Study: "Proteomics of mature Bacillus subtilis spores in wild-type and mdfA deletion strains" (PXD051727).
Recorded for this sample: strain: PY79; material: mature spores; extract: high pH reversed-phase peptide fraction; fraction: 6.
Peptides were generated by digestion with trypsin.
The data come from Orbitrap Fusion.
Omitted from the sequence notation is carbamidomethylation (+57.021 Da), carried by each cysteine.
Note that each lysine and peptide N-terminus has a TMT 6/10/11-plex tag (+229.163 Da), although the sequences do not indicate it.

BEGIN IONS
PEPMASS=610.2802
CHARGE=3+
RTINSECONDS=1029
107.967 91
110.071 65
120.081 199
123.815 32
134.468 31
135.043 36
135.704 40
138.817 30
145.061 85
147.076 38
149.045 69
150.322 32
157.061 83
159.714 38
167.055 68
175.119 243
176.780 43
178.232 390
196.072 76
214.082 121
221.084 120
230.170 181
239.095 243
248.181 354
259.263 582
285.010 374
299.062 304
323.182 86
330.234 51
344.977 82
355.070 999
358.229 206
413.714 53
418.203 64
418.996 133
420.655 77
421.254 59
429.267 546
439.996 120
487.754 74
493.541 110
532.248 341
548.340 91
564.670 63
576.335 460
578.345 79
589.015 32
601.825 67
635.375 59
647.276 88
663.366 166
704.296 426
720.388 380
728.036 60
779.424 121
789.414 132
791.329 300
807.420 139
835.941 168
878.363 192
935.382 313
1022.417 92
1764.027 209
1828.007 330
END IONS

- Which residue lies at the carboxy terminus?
  That is arginine (R).

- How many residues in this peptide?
  16 residues in total.

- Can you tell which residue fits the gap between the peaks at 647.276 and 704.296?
  Peak-to-peak difference 57.020; matches glycine (G), residue mass 57.021.

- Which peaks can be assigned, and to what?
  - b2, 429.267
- b3, 576.335
- y6, 704.296
- b5, 720.388
- y4, 532.248
- y9, 935.382
- y7, 791.329
- y1, 175.119
- b1, 358.229
- imm(F), 120.081
- y8, 878.363
- whole tag, 230.170
- b4, 663.366
- b6, 807.420
- b6-H2O, 789.414
- a6, 779.424
- y10, 1022.417
- a3, 548.340
- y5, 647.276
- int. SG, 145.061
- y3, 418.203
- a4, 635.375
- a1, 330.234

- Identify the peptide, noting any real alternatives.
  #1 QAFSGSSGSSGDNQDR, probability 99%

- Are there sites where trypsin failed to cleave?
  None were missed.

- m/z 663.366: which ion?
  The identity of the m/z 663.366 peak is b4: the first 4 residues (QAFS), charge 1+.